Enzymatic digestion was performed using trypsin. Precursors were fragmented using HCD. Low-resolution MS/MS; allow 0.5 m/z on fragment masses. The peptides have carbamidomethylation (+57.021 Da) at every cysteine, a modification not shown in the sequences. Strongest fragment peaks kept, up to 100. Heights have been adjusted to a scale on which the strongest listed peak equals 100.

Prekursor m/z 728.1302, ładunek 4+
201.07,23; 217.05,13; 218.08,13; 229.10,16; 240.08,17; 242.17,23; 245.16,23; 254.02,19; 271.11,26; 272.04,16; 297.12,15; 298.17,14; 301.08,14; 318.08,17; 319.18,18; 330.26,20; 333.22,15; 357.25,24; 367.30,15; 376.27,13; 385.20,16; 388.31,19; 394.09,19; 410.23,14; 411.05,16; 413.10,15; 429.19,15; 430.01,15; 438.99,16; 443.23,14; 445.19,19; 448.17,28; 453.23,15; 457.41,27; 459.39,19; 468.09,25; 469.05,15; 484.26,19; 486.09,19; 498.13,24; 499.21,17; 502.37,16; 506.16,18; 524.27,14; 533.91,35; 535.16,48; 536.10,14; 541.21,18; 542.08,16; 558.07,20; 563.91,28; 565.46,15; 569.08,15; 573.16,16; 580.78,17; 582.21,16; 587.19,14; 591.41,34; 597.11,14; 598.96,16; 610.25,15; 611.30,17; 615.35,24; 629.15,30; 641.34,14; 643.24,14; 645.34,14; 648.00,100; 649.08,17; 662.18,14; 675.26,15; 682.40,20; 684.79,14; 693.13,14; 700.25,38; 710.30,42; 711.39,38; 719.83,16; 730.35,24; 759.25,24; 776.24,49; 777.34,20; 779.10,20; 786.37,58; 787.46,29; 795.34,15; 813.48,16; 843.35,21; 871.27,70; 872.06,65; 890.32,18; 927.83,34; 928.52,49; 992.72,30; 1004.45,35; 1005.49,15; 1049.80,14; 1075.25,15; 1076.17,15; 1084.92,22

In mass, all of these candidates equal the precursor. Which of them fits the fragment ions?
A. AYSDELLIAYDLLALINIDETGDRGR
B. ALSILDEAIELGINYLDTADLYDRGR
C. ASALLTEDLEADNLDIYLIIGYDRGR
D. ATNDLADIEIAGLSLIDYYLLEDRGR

Option B.

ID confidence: secure
Marked peaks: 385.20 = b4; 388.31 = y3; 533.91 = y9^2; 591.41 = y10^2; 648.00 = y11^2; 786.37 = y13^2; 813.48 = b8; 871.27 = y15^2; 927.83 = y16^2; 992.72 = y17^2